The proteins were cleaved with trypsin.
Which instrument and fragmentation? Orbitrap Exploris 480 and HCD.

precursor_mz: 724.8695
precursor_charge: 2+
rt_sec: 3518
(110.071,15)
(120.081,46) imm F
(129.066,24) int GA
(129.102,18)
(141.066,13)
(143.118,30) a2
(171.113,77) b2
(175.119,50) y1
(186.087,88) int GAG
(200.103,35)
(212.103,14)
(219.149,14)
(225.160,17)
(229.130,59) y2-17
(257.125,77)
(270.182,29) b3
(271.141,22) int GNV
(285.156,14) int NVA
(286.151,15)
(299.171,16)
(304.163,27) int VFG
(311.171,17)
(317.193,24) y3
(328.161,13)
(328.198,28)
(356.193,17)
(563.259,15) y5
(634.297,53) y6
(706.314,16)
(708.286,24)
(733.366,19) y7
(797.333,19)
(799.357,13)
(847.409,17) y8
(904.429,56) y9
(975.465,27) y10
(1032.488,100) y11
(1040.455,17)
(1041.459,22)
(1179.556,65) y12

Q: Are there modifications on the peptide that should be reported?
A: Nope.

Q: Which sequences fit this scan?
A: VAVFGAGNVAMDAAR [very strong]

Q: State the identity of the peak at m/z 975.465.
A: The ion at m/z 975.465 is y10, corresponding to the last 10 residues (AGNVAMDAAR), charge 1+.